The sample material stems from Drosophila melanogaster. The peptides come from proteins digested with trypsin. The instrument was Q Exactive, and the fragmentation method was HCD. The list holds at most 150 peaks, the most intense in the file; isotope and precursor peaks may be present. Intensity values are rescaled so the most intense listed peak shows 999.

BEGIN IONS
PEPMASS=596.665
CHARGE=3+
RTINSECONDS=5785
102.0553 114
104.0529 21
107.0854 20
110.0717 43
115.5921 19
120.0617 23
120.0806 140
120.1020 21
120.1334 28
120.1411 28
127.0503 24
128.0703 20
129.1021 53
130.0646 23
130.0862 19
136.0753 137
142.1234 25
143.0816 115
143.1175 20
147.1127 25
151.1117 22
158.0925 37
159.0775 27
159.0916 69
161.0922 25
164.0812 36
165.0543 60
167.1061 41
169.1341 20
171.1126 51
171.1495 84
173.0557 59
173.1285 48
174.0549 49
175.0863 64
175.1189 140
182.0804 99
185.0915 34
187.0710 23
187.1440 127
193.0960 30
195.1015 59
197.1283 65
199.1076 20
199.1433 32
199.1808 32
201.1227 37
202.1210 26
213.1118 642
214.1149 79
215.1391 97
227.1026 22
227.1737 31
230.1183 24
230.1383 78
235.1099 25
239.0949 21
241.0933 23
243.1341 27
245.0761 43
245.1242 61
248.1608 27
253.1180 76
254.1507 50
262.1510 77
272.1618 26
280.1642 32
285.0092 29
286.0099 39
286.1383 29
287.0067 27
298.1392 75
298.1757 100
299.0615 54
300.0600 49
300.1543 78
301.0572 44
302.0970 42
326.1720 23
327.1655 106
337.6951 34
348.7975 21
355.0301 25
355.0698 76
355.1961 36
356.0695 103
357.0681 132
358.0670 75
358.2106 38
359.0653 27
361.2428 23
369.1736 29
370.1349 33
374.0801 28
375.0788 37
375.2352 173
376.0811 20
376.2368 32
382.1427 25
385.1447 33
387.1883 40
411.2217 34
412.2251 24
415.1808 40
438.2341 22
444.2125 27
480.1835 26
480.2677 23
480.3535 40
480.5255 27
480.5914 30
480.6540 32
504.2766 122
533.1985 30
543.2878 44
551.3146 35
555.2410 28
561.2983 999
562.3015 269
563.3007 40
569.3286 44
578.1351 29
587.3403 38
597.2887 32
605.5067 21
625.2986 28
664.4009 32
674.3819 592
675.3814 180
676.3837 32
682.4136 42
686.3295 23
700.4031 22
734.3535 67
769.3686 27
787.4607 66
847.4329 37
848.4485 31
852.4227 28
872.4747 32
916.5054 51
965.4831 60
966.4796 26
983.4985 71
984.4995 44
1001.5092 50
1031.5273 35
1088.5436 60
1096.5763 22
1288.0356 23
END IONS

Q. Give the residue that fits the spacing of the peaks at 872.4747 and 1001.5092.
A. The two peaks differ by 129.0345; this matches glutamate (E), residue mass 129.0426.

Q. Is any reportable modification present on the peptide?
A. No modifications to list.

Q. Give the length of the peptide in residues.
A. 17 residues long.

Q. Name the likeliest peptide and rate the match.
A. LTTLGTLGDEILGEISR (high)

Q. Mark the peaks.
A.
- 102.0553: imm(E)
- 143.1175: int LG-CO
- 158.0925: y1-NH3
- 159.0775: int GT
- 171.1126: int LG
- 173.0557: int GD
- 173.1285: int IS-CO
- 175.1189: y1
- 187.0710: int GE
- 187.1440: a2
- 197.1283: b2-H2O
- 199.1808: int IL-CO
- 201.1227: int IS
- 215.1391: b2
- 227.1737: int IL
- 243.1341: int EI
- 245.0761: int DE
- 245.1242: y2-NH3
- 254.1507: int TLG-H2O
- 262.1510: y2
- 272.1618: int TLG
- 286.1383: int LGD
- 298.1757: b3-H2O
- 300.1543: int LGE
- 302.0970: int GDE
- 337.6951: y6²⁺
- 358.2106: y3-NH3
- 375.2352: y3
- 376.2368: y3 isotope
- 387.1883: int TLGD
- 415.1808: int LGDE
- 504.2766: y4
- 543.2878: y5-H2O
- 561.2983: y5
- 562.3015: y5 isotope
- 563.3007: y5 2nd isotope
- 569.3286: b6-H2O
- 587.3403: b6
- 674.3819: y6
- 675.3814: y6 isotope
- 676.3837: y6 2nd isotope
- 682.4136: b7-H2O
- 787.4607: y7
- 872.4747: b9
- 916.5054: y8
- 983.4985: b10-H2O
- 984.4995: b10-H2O isotope
- 1001.5092: b10
- 1031.5273: y9
- 1088.5436: y10
- 1096.5763: b11-H2O

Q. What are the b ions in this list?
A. b2, b6, b9 and b10.